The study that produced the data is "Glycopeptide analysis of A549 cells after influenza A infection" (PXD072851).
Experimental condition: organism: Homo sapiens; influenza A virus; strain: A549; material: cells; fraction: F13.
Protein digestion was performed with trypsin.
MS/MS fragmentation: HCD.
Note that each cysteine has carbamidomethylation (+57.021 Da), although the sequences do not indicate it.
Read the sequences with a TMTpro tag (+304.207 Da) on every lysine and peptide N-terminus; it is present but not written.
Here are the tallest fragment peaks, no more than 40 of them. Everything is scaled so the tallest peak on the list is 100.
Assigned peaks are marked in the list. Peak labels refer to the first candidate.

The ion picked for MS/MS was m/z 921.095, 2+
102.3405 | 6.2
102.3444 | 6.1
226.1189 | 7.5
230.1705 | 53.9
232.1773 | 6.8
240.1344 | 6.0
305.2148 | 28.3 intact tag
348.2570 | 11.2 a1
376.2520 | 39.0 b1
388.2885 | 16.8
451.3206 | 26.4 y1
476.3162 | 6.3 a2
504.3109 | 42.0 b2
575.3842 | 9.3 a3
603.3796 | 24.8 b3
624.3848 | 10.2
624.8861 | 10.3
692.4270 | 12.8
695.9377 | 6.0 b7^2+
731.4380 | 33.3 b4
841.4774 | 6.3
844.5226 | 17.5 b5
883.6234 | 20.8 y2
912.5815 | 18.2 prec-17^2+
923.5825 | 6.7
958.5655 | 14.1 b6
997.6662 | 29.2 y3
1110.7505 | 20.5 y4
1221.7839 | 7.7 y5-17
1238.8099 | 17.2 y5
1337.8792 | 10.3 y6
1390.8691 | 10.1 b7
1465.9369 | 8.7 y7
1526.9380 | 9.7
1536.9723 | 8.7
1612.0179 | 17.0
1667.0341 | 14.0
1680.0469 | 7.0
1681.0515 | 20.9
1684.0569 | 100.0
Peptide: AQVQLNKK
Confidence in the match: 99%
PTMs: only the fixed ones; Molecular formula: C64[13C]21H148N16[15N]6O21; Monoisotopic mass: 1840.1716 Da; Bond coverage: 7 of 7; From protein: DNA topoisomerase 2-alpha (TOP2A, P11388); Residues: 419-426; Neutral mass: 1840.175 Da; Residues whose order the peaks leave open: none